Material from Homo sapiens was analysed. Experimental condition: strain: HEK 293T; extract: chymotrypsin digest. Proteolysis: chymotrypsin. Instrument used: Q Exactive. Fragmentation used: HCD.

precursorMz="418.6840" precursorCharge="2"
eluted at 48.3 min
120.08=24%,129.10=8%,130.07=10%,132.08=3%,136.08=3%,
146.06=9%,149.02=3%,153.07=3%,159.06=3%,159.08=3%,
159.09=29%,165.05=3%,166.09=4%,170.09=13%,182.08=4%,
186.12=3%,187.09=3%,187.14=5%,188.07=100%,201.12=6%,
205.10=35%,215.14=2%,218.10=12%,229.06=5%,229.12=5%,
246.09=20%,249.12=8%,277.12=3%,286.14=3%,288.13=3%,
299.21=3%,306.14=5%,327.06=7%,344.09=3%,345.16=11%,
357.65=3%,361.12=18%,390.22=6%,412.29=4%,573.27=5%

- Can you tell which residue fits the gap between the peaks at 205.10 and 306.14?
  The match is threonine (T): gap 101.04, residue mass 101.05.

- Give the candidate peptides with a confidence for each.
  NMDIGTW
Conf.: 99%

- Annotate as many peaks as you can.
  immonium W (159.09), y1-H2O (187.09), y1 (205.10), a2 (218.10), b2-NH3 (229.06), b2 (246.09), internal DIG (286.14), y2-H2O (288.13), y2 (306.14), b3-NH3 (344.09), y3-H2O (345.16), b3 (361.12), y5-H2O (573.27)

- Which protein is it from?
  YTH domain-containing family protein 1 (YTHDF1, Q9BYJ9), residues 268 to 274; it is shared, with other genes numbering 1.